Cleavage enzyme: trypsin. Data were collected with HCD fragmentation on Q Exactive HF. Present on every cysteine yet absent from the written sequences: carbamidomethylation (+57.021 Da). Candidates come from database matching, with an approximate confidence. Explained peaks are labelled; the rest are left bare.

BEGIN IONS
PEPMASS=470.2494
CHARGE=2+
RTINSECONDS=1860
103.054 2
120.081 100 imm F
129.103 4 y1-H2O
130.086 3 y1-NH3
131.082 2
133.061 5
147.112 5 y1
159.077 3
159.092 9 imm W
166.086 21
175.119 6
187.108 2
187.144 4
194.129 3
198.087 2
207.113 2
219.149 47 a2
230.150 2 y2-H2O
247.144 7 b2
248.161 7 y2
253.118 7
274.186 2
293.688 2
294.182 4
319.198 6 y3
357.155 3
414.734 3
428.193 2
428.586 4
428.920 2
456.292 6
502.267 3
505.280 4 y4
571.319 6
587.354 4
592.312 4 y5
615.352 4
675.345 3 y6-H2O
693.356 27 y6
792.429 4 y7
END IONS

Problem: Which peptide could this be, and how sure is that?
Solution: FVTSWATK
Est. probability: 99%
Next best: none in contention

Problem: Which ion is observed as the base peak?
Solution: m/z 120.081 is imm F: the immonium ion of phenylalanine.

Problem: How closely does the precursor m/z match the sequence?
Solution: Against the calculated m/z of 470.2504, the error is -2.0 ppm.

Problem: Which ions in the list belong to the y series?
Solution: y1, y2, y3, y4, y5, y6 and y7.

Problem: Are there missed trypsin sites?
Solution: No.